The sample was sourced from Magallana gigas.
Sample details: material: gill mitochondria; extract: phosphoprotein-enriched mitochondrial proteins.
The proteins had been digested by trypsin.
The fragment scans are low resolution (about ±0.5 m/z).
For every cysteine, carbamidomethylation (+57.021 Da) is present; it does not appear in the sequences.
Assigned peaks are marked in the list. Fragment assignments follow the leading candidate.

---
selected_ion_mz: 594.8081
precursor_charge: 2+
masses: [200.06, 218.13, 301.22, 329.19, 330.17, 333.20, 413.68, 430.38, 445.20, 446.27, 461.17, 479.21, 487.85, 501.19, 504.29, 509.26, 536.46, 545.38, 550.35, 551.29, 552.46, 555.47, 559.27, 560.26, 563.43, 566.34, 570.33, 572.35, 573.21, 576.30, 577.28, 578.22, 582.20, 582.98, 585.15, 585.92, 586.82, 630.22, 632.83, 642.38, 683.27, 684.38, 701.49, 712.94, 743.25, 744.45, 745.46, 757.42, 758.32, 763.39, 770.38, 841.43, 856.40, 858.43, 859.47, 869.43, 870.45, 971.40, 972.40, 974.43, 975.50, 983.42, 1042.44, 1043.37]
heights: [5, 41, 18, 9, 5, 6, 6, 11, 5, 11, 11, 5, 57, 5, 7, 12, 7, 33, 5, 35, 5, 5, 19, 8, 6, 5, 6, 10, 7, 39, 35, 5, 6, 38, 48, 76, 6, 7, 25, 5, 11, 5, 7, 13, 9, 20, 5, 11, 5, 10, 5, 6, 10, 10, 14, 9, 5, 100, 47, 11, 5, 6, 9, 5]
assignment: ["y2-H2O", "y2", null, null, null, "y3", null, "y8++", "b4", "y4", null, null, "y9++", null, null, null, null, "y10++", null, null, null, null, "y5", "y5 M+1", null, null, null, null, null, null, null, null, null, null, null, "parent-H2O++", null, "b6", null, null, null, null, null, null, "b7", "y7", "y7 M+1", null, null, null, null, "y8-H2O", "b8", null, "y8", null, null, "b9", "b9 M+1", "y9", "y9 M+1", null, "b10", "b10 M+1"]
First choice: VDDDGKIIDAK, 0.99
Formula: C50H85N13O20
Observed mass: 1187.602 Da
Residues whose order the peaks leave open: G5-K6